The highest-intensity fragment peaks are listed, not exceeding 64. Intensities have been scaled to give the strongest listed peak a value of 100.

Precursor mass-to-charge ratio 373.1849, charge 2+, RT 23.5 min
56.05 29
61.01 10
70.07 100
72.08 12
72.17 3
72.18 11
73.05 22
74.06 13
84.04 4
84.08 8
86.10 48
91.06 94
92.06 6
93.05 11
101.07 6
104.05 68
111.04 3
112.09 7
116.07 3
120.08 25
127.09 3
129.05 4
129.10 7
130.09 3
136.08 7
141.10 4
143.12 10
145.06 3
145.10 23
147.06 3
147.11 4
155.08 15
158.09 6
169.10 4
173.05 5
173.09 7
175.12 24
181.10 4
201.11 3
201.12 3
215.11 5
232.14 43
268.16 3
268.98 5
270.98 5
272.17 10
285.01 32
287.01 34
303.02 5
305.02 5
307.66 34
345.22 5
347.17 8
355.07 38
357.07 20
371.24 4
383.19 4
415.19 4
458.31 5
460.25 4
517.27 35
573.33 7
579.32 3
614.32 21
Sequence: MPGIDGR (0.99)
PTMs: none
Precursor error: -4.8 ppm
Intensity explained: 46%
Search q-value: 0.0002
Precursor neutral mass: 744.355 Da
Residues whose order the peaks leave open: none
Ion assignments: 175.12 = y1 +R; 232.14 = y2 +G; 347.17 = y3 +D; 460.25 = y4 +I; 517.27 = y5 +G; 614.32 = y6 +P; 307.66 = y6++; 158.09 = y1-NH3; 215.11 = y2-NH3; 201.11 = a2; 127.09 = int. PG-CO; 145.06 = int. DG-CO; 155.08 = int. PG; 173.05 = int. DG; 268.16 = int. PGI; 383.19 = int. PGID; 70.07 = immonium P; 86.10 = immonium L/I; 104.05 = immonium M; 112.09 = immonium R-NH3

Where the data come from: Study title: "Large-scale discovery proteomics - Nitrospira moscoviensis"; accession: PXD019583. Sample organism: Nitrospira moscoviensis. Proteins were cut into peptides with trypsin. Spectrometer: Q Exactive.